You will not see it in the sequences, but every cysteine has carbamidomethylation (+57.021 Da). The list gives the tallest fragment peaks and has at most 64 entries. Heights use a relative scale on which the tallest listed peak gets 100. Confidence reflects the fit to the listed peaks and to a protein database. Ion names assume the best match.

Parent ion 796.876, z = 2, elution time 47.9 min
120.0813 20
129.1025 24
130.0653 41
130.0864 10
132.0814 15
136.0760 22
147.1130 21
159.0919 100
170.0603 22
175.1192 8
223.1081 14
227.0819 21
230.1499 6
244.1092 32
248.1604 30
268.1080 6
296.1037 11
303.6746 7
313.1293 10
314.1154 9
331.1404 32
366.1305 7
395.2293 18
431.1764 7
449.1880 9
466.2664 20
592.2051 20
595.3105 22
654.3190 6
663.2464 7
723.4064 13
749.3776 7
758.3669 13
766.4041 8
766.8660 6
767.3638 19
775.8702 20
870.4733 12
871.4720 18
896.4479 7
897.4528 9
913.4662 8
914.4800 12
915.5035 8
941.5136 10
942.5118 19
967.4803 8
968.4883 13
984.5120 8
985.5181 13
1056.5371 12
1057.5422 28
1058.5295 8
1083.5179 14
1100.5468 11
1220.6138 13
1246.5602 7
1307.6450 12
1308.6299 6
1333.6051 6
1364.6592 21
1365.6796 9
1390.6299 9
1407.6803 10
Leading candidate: unidentified

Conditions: The biological source of the sample is Burkholderia sp. H5.7(2011). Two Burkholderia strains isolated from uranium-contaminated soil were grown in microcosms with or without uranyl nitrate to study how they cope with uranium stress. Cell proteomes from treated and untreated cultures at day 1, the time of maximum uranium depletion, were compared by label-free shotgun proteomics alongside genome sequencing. Conditions of this sample: strain: SRS-46; genome: SAMN08567954; material: cells; treatment: untreated (no uranium); dose: 0 µM uranium; time: 1 day; medium: 4 M medium with 0.04% yeast extract. The proteins had been digested by trypsin. Tandem mass spectra were obtained on Q Exactive.